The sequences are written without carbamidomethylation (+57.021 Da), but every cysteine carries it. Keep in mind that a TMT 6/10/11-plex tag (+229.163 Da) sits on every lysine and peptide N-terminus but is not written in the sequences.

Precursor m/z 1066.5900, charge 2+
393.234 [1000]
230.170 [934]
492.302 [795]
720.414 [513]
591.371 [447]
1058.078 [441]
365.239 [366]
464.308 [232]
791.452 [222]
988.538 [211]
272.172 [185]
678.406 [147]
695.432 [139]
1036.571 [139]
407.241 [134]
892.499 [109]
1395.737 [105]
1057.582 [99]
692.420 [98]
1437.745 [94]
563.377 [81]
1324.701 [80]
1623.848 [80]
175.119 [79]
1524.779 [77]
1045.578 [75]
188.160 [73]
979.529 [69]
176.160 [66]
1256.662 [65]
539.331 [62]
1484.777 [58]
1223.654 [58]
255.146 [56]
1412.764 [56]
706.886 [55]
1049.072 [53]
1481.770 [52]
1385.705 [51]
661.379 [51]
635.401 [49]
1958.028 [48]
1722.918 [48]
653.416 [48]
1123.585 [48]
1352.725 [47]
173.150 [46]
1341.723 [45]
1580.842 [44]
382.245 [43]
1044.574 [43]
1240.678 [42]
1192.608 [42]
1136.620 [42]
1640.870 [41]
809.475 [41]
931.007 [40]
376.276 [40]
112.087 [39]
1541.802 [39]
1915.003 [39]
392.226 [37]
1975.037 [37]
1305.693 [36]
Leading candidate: YVVEATSGSSLNPGLRPR [almost certain, 99%]
Chemical formula: C90[13C]4H155N26[15N]O29
Mass error: +3.1 ppm
Order taken from the database: G8-S9, S10-L11, P13-R16
Fragment annotation:
- y(1) +R, 175.119
- y(2) +P, 272.172
- y(6), 695.432
- y(7) +N, 809.475
- y(12), 1240.678
- y(13) +T, 1341.723
- y(14) +A, 1412.764
- y(14)(2+), 706.886
- y(15) +E, 1541.802
- y(16) +V, 1640.870
- b(1) +Y, 393.234
- b(2) +V, 492.302
- b(3) +V, 591.371
- b(4) +E, 720.414
- b(5) +A, 791.452
- b(6) +T, 892.499
- b(7) +S, 979.529
- b(9) +GS, 1123.585
- b(12) +SLN, 1437.745
- b(16)(2+), 931.007
- y(2)-NH3, 255.146
- y(6)-NH3, 678.406
- y(11)-NH3, 1136.620
- y(12)-NH3, 1223.654
- y(13)-NH3, 1324.701
- y(14)-NH3, 1395.737
- y(15)-NH3, 1524.779
- y(16)-NH3, 1623.848
- y(17)-NH3, 1722.918
- b(10)-H2O, 1192.608
- b(11)-H2O, 1305.693
- a(1), 365.239
- a(2), 464.308
- a(3), 563.377
- a(4), 692.420
- precursor-H2O(2+), 1057.582
- precursor-NH3(2+), 1058.078
- Imm-R-NH3, 112.087
- cleaved tag, 230.170

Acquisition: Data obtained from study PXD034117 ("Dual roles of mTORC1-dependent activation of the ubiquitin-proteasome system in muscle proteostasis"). The sample derives from Mus musculus. Enzymatic digestion was performed using trypsin. The peptides were measured on Q Exactive HF.